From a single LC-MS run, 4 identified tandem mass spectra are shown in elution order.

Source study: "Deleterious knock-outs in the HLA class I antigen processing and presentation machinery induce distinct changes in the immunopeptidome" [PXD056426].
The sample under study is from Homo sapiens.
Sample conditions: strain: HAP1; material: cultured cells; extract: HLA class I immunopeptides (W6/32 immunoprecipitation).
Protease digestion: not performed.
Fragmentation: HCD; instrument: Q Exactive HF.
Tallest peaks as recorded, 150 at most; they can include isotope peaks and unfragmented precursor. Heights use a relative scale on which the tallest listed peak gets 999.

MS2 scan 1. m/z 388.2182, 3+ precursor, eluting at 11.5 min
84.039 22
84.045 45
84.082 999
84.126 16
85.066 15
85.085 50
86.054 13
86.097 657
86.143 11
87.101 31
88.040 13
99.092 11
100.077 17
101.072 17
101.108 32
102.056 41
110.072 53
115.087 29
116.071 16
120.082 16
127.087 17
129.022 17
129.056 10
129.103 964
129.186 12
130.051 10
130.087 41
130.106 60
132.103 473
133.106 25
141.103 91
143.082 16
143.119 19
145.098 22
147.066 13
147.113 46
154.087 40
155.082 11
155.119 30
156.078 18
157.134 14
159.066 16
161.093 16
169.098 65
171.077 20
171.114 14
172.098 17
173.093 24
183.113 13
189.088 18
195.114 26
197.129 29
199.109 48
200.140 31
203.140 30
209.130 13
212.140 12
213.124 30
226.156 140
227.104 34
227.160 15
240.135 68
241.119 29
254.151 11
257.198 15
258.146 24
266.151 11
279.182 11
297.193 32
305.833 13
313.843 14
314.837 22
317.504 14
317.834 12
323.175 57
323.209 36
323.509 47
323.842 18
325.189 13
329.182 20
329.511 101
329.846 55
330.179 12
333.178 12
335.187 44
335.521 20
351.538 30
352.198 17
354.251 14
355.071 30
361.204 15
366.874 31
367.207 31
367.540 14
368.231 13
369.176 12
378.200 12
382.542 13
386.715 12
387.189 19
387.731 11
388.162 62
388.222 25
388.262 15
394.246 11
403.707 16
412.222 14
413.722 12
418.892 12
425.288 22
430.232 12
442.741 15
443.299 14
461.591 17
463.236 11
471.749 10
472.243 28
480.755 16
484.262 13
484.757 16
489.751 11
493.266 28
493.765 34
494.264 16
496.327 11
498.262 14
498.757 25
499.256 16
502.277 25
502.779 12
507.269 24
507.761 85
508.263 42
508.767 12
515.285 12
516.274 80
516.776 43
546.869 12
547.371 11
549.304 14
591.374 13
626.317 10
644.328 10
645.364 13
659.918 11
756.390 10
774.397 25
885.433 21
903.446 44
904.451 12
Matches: {"KEEKEKSTAL": 0.90}
Theoretical neutral mass: 1161.6241 Da
Intensity explained: 45%
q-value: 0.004
Protein: Transcription termination factor 2 (TTF2, Q9UNY4)
Species: Homo sapiens
Order not fixed by the main ion series: K1-E2, E3-K4, K6-S7
Interpreted peaks:
mz,ion
84.05,immonium E-H2O
84.08,immonium K-NH3
85.09,immonium K-NH3 iso1
86.10,immonium L/I
87.10,immonium L/I iso1
101.11,a1
102.06,immonium E
132.10,y1
133.11,y1 iso1
203.14,y2
240.14,b2-H2O
241.12,b2-NH3
258.15,b2
369.18,b3-H2O
378.20,b6-NH3²⁺
382.54,parent-NH3³⁺
387.19,internal-EEK
388.22,internal-KSTA
430.23,b7²⁺
471.75,b8-H2O²⁺
472.24,b8-NH3²⁺
480.76,b8²⁺
498.26,b4-NH3
507.27,b9-H2O²⁺
507.76,b9-NH3²⁺
508.26,b9-NH3²⁺ iso1
508.77,b9-NH3²⁺ iso2
515.29,b4
516.27,b9²⁺
516.78,b9²⁺ iso1
626.32,b5-H2O
644.33,b5

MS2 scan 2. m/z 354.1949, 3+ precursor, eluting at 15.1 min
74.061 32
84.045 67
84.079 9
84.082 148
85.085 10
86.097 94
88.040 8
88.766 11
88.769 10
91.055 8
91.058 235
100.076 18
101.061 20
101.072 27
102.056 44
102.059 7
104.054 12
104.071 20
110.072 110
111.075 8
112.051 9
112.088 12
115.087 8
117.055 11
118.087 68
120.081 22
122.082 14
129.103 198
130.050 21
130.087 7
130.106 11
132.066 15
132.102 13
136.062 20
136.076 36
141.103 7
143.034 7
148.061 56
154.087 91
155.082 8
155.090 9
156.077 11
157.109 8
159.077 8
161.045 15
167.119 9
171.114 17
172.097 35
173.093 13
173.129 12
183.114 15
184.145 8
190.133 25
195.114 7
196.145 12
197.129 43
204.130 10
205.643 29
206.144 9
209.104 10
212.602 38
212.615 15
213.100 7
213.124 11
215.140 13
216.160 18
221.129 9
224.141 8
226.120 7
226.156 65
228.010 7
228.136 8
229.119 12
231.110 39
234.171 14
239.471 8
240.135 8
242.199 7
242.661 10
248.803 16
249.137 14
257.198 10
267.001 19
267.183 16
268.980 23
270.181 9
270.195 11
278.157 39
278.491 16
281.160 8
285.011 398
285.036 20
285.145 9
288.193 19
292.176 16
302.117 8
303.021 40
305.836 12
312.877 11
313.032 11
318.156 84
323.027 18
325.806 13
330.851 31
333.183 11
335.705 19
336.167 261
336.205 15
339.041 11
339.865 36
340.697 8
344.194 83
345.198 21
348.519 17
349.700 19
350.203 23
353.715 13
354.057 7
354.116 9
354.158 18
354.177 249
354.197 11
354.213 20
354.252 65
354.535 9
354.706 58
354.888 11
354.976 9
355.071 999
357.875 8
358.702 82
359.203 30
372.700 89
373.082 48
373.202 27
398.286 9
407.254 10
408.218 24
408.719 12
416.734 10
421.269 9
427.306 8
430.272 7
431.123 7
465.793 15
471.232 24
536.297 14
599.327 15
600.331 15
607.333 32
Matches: {"RLHEAHAQV": 0.90}
Theoretical neutral mass: 1059.5574 Da
Intensity explained: 13%
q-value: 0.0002
Protein: Prolyl 3-hydroxylase 3 (P3H3, Q8IVL6)
Species: Homo sapiens
Order not fixed by the main ion series: R1-L2
Interpreted peaks:
mz,ion
84.05,immonium E-H2O
86.10,immonium L/I
100.08,y1-H2O
101.07,immonium Q
102.06,immonium E
110.07,immonium H
111.08,immonium H iso1
112.09,immonium R-NH3
118.09,y1
204.13,b3²⁺
228.14,y2-H2O
229.12,y2-NH3
242.20,a2
270.20,b2
348.52,parent-NH3³⁺
354.20,parent³⁺
372.70,b6²⁺
373.20,b6²⁺ iso1
407.25,b3
408.22,b7²⁺
408.72,b7²⁺ iso1
536.30,b4
607.33,b5

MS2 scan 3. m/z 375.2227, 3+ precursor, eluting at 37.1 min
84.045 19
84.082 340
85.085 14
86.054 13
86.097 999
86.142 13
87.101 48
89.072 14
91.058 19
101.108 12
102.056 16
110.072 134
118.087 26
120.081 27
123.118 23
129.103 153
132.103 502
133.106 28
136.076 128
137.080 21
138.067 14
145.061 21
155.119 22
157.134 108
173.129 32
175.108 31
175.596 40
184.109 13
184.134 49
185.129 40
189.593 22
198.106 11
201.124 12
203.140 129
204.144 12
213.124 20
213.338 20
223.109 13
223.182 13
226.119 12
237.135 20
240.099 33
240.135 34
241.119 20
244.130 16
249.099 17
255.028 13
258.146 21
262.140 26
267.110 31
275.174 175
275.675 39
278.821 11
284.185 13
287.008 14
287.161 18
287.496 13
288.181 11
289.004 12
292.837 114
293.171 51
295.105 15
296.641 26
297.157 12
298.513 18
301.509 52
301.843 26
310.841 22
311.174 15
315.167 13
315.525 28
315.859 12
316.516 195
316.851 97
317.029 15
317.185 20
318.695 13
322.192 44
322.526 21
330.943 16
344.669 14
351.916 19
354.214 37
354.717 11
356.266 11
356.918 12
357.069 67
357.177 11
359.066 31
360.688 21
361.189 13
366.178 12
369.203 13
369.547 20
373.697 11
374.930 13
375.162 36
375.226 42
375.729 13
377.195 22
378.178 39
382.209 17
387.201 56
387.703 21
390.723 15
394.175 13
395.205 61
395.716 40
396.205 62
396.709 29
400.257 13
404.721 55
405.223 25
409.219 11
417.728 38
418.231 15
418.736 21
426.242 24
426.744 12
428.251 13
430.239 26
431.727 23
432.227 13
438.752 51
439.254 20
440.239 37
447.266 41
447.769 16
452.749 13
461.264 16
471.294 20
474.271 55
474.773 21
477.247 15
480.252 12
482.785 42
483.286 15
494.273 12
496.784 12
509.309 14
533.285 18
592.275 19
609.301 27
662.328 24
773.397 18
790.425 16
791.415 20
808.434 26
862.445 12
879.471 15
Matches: {"KEHVDKAIAL": 0.99}
Theoretical neutral mass: 1122.6397 Da
Intensity explained: 50%
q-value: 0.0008
Protein: Regulator of microtubule dynamics protein 3 (RMDN3, Q96TC7)
Species: Homo sapiens
Order not fixed by the main ion series: K1-E2
Interpreted peaks:
mz,ion
84.05,immonium E-H2O
84.08,immonium K-NH3
85.09,immonium K-NH3 iso1
86.10,immonium L/I
87.10,immonium L/I iso1
101.11,a1
102.06,immonium E
110.07,immonium H
132.10,y1
133.11,y1 iso1
185.13,y2-H2O
189.59,b3-NH3²⁺
198.11,b3²⁺
203.14,y2
204.14,y2 iso1
237.14,internal-HV
240.14,b2-H2O
241.12,b2-NH3
244.13,internal-DK
249.10,internal-EH-H2O
258.15,b2
267.11,internal-EH
296.64,b5-NH3²⁺
315.17,internal-DKA
360.69,b6-NH3²⁺
361.19,b6-NH3²⁺ iso1
366.18,internal-EHV
369.20,b6²⁺
369.55,parent-NH3³⁺
377.20,b3-H2O
378.18,b3-NH3
395.21,b3
395.72,b7-H2O²⁺
396.21,b7-NH3²⁺
396.71,b7-NH3²⁺ iso1
404.72,b7²⁺
405.22,b7²⁺ iso1
428.25,internal-DKAI
452.75,b8-NH3²⁺
461.26,b8²⁺
477.25,b4-NH3
494.27,b4
496.78,b9²⁺
592.28,b5-NH3
609.30,b5
790.43,b7-H2O
791.42,b7-NH3
808.43,b7

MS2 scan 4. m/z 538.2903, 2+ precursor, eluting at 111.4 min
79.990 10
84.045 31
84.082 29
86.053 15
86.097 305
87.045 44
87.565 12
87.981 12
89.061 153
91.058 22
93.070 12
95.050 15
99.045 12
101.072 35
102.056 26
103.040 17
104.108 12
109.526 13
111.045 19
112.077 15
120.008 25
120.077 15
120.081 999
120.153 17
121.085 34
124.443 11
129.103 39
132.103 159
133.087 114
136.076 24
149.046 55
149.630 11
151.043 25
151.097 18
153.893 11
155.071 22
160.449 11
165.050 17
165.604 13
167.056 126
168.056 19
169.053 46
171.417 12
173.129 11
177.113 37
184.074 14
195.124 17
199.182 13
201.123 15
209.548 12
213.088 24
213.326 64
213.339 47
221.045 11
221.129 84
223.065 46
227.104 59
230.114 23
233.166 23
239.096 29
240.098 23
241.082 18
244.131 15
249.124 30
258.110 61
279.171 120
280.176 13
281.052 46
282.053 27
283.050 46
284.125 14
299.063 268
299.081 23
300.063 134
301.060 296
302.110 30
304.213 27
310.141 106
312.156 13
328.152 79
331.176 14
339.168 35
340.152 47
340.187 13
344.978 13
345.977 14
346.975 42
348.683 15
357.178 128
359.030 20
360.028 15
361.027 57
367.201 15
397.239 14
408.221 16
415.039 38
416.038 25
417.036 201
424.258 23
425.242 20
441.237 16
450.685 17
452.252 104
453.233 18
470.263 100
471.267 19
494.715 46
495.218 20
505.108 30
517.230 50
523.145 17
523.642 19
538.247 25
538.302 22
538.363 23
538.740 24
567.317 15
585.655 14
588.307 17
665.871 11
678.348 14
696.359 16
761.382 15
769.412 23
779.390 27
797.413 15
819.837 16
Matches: {"QEVLPETFL": 0.99}
Theoretical neutral mass: 1074.5597 Da
Intensity explained: 46%
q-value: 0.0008
Protein: Protein O-GlcNAcase (OGA, O60502)
Species: Homo sapiens
Order not fixed by the main ion series: Q1-E2
Interpreted peaks:
mz,ion
84.05,immonium E-H2O
86.10,immonium L/I
101.07,a1
102.06,immonium E
120.08,immonium F
121.09,immonium F iso1
132.10,y1
221.13,internal-TF-CO
227.10,internal-PE
230.11,a2
241.08,b2-NH3
249.12,internal-TF
258.11,b2
279.17,y2
280.18,y2 iso1
310.14,internal-PET-H2O
328.15,internal-PET
339.17,b3-H2O
340.15,b3-NH3
340.19,internal-LPE
357.18,b3
441.24,internal-LPET
452.25,b4-H2O
453.23,b4-NH3
470.26,b4
471.27,b4 iso1
567.32,b5
588.31,y5-H2O
678.35,b6-H2O
696.36,b6
769.41,a7
779.39,b7-H2O
797.41,b7